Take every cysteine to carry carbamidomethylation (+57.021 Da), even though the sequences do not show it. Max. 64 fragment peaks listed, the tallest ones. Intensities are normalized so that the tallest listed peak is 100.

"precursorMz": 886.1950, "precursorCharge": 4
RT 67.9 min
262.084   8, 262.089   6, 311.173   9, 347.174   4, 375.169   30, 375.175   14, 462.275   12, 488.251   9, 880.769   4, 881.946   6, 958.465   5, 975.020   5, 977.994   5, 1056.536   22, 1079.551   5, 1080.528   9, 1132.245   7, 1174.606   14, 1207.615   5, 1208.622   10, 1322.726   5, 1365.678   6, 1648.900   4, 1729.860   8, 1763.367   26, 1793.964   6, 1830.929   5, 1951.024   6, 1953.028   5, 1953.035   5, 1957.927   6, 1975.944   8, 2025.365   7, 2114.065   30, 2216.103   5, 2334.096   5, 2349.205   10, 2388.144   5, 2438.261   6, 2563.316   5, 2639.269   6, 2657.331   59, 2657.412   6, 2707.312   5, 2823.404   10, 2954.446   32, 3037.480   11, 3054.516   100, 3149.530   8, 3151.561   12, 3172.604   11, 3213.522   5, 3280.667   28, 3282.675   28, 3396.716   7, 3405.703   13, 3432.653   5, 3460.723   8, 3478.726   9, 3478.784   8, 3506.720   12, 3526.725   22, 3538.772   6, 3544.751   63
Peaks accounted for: 262.084 is b2, 311.173 is b3-CH4SO, 347.174 is a3, 375.169 is b3, 462.275 is y4, 488.251 is b4, 881.946 is prec-NH3(4+), 1056.536 is y27(3+), 1080.528 is y9, 1132.245 is y29(3+), 1174.606 is y20(2+), 1208.622 is y10, 1951.024 is y17, 2334.096 is b20, 2563.316 is y22, 3037.480 is y26-NH3, 3054.516 is y26, 3149.530 is y27-H2O, 3280.667 is y28
Possible identities:
1. M(+15.99)NILTENFNTPYHSAPFNIIKNEDFLPAFK 90%
Calculated monoisotopic mass: 3540.7388 Da; Precursor error: +3.4 ppm; Matched intensity: 37%; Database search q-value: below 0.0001; Order not shown by the fragments: T5-F8, N9-T10, P11-H13, S14-I20, N22-L26, P27-K30

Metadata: Sample organism: Chryseobacterium nematophagum. The study asks how Rhs toxin complexes (RtnA, RtnB, RtnC) of Chryseobacterium nematophagum are secreted and whether secretion depends on the type IX secretion system. Culture supernatant proteins (secretomes) from wild type and a T9SS mutant were compared by label-free proteomics, three replicates each. Experimental condition: material: culture supernatant (secreted proteins); time: overnight culture; extract: TCA precipitation. Protease used: trypsin. The mass spectrometer used for acquisition was timsTOF HT.